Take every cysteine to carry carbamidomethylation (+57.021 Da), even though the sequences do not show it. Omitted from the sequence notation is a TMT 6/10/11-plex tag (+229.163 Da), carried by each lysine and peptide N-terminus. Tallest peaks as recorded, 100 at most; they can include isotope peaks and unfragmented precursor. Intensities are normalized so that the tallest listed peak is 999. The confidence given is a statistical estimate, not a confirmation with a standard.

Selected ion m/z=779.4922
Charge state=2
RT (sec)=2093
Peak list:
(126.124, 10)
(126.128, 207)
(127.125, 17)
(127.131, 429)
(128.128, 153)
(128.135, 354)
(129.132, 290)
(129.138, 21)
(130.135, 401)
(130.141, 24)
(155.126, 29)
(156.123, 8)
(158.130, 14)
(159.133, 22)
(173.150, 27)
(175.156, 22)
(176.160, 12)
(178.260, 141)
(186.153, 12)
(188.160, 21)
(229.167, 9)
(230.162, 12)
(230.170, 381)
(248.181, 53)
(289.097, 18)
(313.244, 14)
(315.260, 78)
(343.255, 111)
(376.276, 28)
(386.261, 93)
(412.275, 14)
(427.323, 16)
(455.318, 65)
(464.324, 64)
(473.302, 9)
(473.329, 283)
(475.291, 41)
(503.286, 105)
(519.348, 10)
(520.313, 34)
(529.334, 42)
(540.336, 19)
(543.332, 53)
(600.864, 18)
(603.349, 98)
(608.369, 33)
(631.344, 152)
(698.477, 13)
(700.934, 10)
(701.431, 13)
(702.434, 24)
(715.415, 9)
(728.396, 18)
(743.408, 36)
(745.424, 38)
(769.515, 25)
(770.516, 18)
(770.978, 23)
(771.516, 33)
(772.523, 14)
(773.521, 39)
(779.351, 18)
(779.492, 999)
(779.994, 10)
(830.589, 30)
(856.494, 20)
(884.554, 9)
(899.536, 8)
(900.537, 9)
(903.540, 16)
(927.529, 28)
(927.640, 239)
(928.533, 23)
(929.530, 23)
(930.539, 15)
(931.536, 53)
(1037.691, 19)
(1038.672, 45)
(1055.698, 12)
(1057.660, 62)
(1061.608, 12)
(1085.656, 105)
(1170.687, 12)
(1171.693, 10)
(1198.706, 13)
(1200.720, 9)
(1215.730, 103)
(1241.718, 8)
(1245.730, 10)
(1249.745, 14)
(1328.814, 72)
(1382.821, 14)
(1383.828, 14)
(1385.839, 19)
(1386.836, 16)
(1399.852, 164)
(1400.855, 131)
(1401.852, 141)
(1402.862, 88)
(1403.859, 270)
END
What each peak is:
  376.276 y1 +K
  473.329 y2 +P
  830.589 y3 +K
  927.640 y4 +P
  464.324 y4++
  1055.698 y5 +Q
  1215.730 y6 +C
  608.369 y6++
  343.255 b1 +L
  503.286 b2 +C
  631.344 b3 +Q
  728.396 b4 +P
  1085.656 b5 +K
  543.332 b5++
  455.318 y2-H2O
  1038.672 y5-NH3
  1198.706 y6-NH3
  315.260 a1
  475.291 a2
  603.349 a3
  1057.660 a5
  770.978 precursor-NH3++
  779.492 precursor++
  743.408 CQPK internal
  230.170 tag ion
  126.124 reporter ion
  126.128 reporter ion
  127.125 reporter ion
  127.131 reporter ion
  128.128 reporter ion
  128.135 reporter ion
  129.132 reporter ion
  129.138 reporter ion
  130.135 reporter ion
  130.141 reporter ion
  779.994 precursor++ 13C
Assignment: LCQPKPK (0.99)
Elemental formula: C62[13C]12H127N14[15N]3O16S | Monoisotopic mass: 1556.9681 Da | Matched intensity: 70% | Backbone bonds with an ion: 6 of 6 | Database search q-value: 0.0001 | Order not fixed by the main ion series: none

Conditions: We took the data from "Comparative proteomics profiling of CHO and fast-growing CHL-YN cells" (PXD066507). The specimen is from Cricetulus griseus. For digestion, trypsin was used. Acquisition: HCD on Orbitrap Fusion Lumos.